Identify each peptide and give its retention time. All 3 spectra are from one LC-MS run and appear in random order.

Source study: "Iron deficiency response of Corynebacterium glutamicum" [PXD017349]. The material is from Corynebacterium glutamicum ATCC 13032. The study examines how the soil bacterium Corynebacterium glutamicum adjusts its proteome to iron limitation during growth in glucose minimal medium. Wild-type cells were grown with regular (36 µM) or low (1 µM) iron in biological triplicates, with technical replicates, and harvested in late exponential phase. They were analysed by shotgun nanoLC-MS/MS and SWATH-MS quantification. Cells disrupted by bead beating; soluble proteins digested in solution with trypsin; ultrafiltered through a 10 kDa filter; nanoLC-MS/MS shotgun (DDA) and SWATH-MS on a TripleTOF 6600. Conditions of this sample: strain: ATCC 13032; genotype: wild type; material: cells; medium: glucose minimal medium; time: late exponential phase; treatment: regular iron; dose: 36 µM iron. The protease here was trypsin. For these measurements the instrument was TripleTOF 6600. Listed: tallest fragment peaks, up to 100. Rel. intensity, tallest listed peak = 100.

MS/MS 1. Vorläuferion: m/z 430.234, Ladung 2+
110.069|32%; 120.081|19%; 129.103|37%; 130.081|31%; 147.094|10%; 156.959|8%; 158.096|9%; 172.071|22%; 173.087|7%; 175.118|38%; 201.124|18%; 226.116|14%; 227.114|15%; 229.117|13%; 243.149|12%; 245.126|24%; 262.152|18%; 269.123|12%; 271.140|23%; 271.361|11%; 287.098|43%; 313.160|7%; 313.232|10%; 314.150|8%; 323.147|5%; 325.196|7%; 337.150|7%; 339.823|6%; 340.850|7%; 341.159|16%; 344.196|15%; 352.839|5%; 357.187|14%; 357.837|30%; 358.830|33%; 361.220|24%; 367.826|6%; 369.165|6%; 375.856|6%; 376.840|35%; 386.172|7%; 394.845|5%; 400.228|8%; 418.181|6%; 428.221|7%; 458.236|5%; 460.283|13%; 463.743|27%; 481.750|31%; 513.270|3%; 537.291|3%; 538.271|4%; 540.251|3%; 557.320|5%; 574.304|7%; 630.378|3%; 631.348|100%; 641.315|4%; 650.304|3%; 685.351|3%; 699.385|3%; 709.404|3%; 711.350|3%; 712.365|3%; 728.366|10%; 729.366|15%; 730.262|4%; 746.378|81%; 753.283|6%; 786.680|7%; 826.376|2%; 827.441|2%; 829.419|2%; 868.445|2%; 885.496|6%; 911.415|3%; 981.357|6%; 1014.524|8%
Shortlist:
1) IDGNVVSR (prob. 0.99)
Annotated peaks: 175.118 = y1 | 201.124 = a2 | 229.117 = b2 | 245.126 = y2-NH3 | 262.152 = y2 | 271.140 = int(GNV) | 287.098 = int(DGN) | 344.196 = y3-NH3 | 361.220 = y3 | 460.283 = y4 | 631.348 = y6 | 685.351 = b7 | 728.366 = y7-H2O | 729.366 = y7-NH3 | 746.378 = y7
Retention time: 16.0 min

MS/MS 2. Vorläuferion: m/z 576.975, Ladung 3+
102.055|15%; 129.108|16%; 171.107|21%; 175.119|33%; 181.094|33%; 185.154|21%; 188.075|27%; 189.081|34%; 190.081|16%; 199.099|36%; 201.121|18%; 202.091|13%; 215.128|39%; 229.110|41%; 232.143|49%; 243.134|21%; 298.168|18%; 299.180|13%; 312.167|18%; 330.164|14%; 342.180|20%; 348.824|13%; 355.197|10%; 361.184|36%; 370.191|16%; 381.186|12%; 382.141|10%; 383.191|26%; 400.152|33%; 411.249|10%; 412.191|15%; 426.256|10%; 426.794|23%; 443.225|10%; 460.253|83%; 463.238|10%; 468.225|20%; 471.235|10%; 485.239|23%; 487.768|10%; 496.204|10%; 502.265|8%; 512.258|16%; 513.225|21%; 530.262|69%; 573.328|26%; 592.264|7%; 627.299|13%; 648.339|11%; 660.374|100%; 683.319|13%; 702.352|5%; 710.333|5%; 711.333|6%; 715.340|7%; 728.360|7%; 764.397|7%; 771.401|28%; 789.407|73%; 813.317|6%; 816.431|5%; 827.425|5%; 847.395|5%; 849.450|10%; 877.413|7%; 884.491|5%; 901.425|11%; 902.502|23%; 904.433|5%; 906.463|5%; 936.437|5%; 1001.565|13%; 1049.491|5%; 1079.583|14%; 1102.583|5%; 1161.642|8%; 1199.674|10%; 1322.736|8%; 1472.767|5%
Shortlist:
1) TSNNLPTVLESIVEGR (prob. 0.99)
Annotated peaks: 102.055 = imm(E) | 175.119 = y1 | 181.094 = y3²⁺ | 232.143 = y2 | 243.134 = int(LE) | 342.180 = int(NNL) | 361.184 = y3 | 400.152 = b4-NH3 | 443.225 = y4-NH3 | 460.253 = y4 | 502.265 = a5 | 513.225 = b5-NH3 | 530.262 = b5 | 573.328 = y5 | 627.299 = b6 | 660.374 = y6 | 710.333 = b7-H2O | 711.333 = b7-NH3 | 728.360 = b7 | 771.401 = y7-H2O | 789.407 = y7 | 827.425 = b8 | 884.491 = y8-H2O | 902.502 = y8 | 1001.565 = y9 | 1199.674 = y11
Retention time: 84.7 min

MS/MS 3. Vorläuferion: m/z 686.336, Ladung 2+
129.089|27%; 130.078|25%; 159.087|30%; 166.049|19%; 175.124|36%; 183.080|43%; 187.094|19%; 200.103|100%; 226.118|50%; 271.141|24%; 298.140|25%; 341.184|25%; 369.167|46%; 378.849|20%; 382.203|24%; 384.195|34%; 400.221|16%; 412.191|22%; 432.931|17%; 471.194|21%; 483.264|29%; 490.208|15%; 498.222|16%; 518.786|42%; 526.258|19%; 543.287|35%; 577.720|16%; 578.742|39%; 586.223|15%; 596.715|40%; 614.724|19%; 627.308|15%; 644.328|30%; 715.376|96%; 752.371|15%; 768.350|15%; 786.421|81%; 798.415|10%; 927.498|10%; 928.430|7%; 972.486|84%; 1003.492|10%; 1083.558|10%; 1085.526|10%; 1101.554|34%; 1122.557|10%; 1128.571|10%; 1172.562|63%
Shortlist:
1) AQAEWAATPAAER (prob. 0.99)
Annotated peaks: 183.080 = b2-NH3 | 200.103 = b2 | 271.141 = b3 | 341.184 = int(AATP) | 526.258 = y5-NH3 | 543.287 = y5 | 627.308 = y6-NH3 | 644.328 = y6 | 715.376 = y7 | 786.421 = y8 | 972.486 = y9 | 1101.554 = y10 | 1172.562 = y11
Retention time: 31.5 min